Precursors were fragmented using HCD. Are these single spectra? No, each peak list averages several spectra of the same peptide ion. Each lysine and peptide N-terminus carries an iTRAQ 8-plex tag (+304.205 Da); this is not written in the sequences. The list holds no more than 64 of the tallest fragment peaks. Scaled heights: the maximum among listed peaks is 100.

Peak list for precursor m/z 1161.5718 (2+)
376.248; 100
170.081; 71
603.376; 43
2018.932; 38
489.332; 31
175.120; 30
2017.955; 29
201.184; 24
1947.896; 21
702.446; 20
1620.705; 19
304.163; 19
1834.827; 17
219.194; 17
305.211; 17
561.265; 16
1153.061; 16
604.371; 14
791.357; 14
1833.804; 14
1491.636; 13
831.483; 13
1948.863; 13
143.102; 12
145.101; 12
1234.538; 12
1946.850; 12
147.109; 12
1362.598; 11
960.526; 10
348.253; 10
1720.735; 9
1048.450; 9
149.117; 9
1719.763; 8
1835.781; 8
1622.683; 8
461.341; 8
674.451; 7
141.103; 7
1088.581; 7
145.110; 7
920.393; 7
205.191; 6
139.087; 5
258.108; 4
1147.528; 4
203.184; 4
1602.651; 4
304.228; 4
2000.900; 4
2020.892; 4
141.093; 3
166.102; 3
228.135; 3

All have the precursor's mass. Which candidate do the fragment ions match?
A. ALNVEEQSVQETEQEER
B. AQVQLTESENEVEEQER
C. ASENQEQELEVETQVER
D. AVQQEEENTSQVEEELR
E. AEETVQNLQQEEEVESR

A fits best.

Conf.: 99%
Annotation:
175.120 y_1
304.163 y_2
561.265 y_4
791.357 y_6
920.393 y_7
1048.450 y_8
1147.528 y_9
1234.538 y_10
1362.598 y_11
1491.636 y_12
1620.705 y_13
1719.763 y_14
1833.804 y_15
1946.850 y_16
376.248 b_1
489.332 b_2
603.376 b_3
702.446 b_4
831.483 b_5
960.526 b_6
1088.581 b_7
2018.932 b_15
1602.651 y_13-H2O
2000.900 b_15-H2O
348.253 a_1
461.341 a_2
674.451 a_4
1153.061 precursor-NH3 2+
228.135 int. LN
258.108 int. EQ
305.211 intact tag
604.371 b_3 isotope
1834.827 y_15 isotope